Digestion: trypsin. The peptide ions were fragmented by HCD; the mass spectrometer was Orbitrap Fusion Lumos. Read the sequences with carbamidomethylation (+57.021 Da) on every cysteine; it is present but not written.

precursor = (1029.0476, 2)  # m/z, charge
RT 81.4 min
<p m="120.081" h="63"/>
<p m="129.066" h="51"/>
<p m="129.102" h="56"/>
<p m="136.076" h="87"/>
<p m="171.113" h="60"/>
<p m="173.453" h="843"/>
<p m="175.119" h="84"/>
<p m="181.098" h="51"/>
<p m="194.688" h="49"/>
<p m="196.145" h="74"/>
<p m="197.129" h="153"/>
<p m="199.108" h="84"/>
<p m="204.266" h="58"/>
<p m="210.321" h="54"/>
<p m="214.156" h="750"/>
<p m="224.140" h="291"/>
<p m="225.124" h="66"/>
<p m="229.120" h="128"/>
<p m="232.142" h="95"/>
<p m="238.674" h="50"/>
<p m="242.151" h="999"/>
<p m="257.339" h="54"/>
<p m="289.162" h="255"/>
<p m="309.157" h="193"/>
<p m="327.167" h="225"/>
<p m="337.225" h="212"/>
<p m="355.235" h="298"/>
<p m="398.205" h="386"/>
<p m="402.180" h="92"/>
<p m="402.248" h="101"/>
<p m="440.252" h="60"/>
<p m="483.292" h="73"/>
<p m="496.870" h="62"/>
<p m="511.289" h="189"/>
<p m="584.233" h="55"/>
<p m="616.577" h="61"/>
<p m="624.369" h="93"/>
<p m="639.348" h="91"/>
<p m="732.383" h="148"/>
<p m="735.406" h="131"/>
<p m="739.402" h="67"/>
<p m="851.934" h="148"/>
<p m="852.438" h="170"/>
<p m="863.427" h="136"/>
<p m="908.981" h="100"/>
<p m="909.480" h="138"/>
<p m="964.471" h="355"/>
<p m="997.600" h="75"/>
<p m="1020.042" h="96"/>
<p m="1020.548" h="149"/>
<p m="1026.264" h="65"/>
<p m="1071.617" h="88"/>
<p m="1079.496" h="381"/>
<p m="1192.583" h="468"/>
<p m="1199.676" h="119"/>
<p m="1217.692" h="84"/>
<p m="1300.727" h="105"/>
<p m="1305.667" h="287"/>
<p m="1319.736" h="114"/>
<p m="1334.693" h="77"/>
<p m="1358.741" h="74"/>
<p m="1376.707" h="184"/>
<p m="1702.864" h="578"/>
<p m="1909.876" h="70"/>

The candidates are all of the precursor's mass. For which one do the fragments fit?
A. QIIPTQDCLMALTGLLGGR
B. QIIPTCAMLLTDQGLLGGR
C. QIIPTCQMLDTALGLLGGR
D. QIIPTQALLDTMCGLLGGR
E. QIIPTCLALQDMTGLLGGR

Candidate D. How many b and y ions does each candidate match? 9 for A, 8 for B, 8 for C, 15 for D and 8 for E.

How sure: near certain, 99%
Assignments: 175.12: y1 | 232.14: y2 | 289.16: y3 | 402.25: y4 | 732.38: y7 | 863.43: y8 | 964.47: y9 | 1079.50: y10 | 1192.58: y11 | 1305.67: y12 | 1376.71: y13 | 1702.86: y16 | 851.93: y16²⁺ | 242.15: b2 | 355.24: b3 | 224.14: b2-H2O | 225.12: b2-NH3 | 337.23: b3-H2O | 735.41: b7-NH3 | 214.16: a2 | 1020.04: parent-H2O²⁺ | 171.11: internal-GL | 181.10: internal-PT-H2O | 199.11: internal-PT | 229.12: internal-LD | 309.16: internal-PTQ-H2O | 327.17: internal-PTQ | 398.21: internal-PTQA | 440.25: internal-IPTQ | 511.29: internal-PTQAL | 624.37: internal-PTQALL | 852.44: y16²⁺ 13C | 1020.55: parent-H2O²⁺ 13C